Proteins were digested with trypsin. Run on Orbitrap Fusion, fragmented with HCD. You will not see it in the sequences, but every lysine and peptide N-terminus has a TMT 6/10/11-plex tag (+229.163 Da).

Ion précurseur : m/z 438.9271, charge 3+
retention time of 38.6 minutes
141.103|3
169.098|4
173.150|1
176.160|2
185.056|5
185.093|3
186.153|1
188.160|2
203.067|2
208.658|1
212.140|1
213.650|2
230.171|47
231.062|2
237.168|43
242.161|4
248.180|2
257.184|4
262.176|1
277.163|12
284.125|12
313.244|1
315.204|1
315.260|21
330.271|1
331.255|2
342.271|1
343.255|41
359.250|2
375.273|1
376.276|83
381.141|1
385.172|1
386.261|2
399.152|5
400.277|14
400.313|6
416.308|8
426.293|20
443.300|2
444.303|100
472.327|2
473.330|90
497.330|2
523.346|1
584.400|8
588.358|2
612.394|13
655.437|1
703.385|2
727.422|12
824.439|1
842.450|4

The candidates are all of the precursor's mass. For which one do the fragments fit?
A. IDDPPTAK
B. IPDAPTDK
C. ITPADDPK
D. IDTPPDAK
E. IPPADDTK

Pick C, ITPADDPK. b and y ions matched in the spectrum: 2 for A, 2 for B, 10 for C, 2 for D and 2 for E.

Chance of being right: 0.99
Fragment annotation:
444.303	b(2)
473.330	y(2)
376.276	y(1)
230.171	intact tag
237.168	y(2)²⁺
343.255	b(1)
315.260	a(1)
426.293	b(2)-H2O
612.394	b(4)
727.422	b(5)
284.125	int(PAD)
416.308	a(2)
584.400	a(4)
399.152	int(PADD)
842.450	b(6)
169.098	int(PA)
141.103	int(PA-CO)
588.358	y(3)
203.067	int(DD-CO)
231.062	int(DD)
359.250	y(1)-NH3
703.385	y(4)
523.346	b(3)-H2O
385.172	int(TPAD)
824.439	b(6)-H2O